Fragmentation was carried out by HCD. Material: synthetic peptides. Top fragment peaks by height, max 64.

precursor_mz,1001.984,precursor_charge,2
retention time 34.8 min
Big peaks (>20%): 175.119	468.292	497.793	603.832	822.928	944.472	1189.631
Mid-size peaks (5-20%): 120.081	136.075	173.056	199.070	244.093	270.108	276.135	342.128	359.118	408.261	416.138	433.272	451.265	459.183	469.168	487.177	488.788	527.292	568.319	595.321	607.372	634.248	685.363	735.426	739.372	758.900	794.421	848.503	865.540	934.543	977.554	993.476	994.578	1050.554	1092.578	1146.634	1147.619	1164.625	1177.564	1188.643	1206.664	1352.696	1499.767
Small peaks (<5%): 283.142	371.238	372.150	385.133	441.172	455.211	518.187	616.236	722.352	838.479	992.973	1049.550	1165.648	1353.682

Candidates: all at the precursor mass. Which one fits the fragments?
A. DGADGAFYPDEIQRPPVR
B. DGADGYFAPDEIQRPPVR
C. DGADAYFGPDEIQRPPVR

The answer is DGADGAFYPDEIQRPPVR, option A.

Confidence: 99%
Labelled peaks:
175.12: y1
371.24: y3
468.29: y4
865.54: y7
994.58: y8
1206.66: y10
603.83: y10 2+
685.36: y11 2+
758.90: y12 2+
794.42: y13 2+
822.93: y14 2+
944.47: y17 2+
173.06: b2
244.09: b3
359.12: b4
416.14: b5
487.18: b6
634.25: b7
451.27: y4-NH3
607.37: y5-NH3
735.43: y6-NH3
848.50: y7-NH3
977.55: y8-NH3
1092.58: y9-NH3
1188.64: y10-H2O
1189.63: y10-NH3
595.32: y10-NH3 2+
1352.70: y11-NH3
1499.77: y12-NH3
469.17: b6-H2O
616.24: b7-H2O
459.18: a6
992.97: parent-H2O 2+
993.48: parent-NH3 2+
276.14: internal-GAF
342.13: internal-PDE
455.21: internal-PDEI
527.29: internal-EIQR
739.37: internal-PDEIQR
120.08: imm(F)
136.08: imm(Y)